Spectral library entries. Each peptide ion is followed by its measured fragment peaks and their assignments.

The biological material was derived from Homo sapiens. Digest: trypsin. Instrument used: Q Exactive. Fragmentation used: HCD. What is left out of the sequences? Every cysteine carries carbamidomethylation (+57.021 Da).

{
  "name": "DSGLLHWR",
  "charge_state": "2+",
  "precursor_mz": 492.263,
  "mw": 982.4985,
  "peak_list": {"70.066": 447,"72.082": 515,"74.061": 51,"84.046": 81,"84.082": 215,"86.097": [999, "imm. L/I"],"87.057": 105,"88.041": [203, "a1"],"101.073": 60,"102.057": 132,"104.054": 135,"110.073": [199, "imm. H"],"120.082": 180,"129.070": 64,"129.104": 246,"130.051": 66,"130.088": 75,"136.078": 118,"143.120": 52,"147.114": 221,"159.095": [173, "imm. W"],"175.073": [302, "a2"],"175.121": [258, "y1"],"184.076": 51,"185.058": [98, "b2-H2O"],"197.131": 84,"199.182": 55,"201.127": 111,"203.068": [127, "b2"],"210.642": 116,"211.147": 56,"212.070": 54,"229.098": 52,"242.079": [206, "b3-H2O"],"249.635": 77,"260.090": [159, "b3"],"272.176": 60,"300.954": 55,"306.180": [97, "y4++"],"345.180": [66, "a4"],"361.201": [206, "y2"],"373.178": [66, "b4"],"379.132": 105,"391.233": [122, "y6++"],"425.727": 66,"426.223": 61,"428.199": 70,"434.743": [175, "y7++"],"464.340": 107,"470.235": 117,"475.229": 59,"483.246": [231, "p-H2O++"],"483.733": 158,"498.264": [364, "y3"],"529.360": 184,"601.378": 67,"611.349": [324, "y4"],"732.416": 81,"774.444": 64,"780.438": 60,"781.461": [180, "y6"],"782.453": 64,"803.463": 144,"887.490": 63}
}
Assignment confidence: very high, 99%

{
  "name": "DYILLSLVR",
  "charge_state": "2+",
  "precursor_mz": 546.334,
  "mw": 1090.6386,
  "peak_list": {"84.081": 130,"86.098": [999, "imm. L/I"],"100.462": 59,"108.377": 59,"110.072": 166,"120.082": 142,"129.104": 173,"130.088": 106,"136.078": [68, "imm. Y"],"147.114": 131,"175.120": [69, "y1"],"212.562": 172,"249.165": 69,"251.106": [389, "a2"],"257.151": 58,"279.100": [275, "b2"],"285.139": 137,"392.187": [145, "b3"],"472.798": 104,"474.312": [129, "y4"],"587.392": [223, "y5"],"700.473": [316, "y6"],"807.494": 105,"813.572": [116, "y7"]}
}
Assignment confidence: very high, 99%